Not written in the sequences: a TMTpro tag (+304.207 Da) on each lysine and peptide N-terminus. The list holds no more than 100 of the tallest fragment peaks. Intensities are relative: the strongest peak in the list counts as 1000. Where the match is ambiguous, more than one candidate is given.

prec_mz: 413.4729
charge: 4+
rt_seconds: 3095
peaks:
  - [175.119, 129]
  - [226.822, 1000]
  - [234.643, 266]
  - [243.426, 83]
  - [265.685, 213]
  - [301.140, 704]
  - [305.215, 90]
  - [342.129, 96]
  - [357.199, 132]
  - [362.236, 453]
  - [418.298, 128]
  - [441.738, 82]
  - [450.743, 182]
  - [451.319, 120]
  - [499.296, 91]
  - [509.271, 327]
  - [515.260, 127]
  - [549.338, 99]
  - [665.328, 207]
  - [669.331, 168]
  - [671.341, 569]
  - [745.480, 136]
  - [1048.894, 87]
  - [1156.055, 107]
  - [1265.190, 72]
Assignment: GM[Oxidation]LEAFVDHRR
ID confidence: 99%
Lower-ranked matches: none in contention
Modified residues: oxidation on M2; Formula: C65[13C]7H116N20[15N]2O20S; Calculated monoisotopic mass: 1649.8632 Da; Precursor error: -0.5 ppm; Matched intensity: 29%; Protein's organism: Bdellovibrio bacteriovorus; Measured neutral mass: 1649.862 Da; Order taken from the database: A5-D8, H9-R10
Interpreted peaks: b1 362.236, b2 509.271, y3^2 234.643, y7^2 450.743, y1 175.119, y8^2 515.260, intact tag 305.215, y7-H2O^2 441.738

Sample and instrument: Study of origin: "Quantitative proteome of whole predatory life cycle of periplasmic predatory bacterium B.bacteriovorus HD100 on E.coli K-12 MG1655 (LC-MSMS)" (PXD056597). Material from Bdellovibrio bacteriovorus HD100 was analysed. Recorded for this sample: strain: HD100 and K-12 MG1655; material: cell pellet; genotype: wild type; medium: Ca/HEPES buffer. The proteins had been digested by trypsin. The mass spectrometer was Orbitrap Fusion Lumos.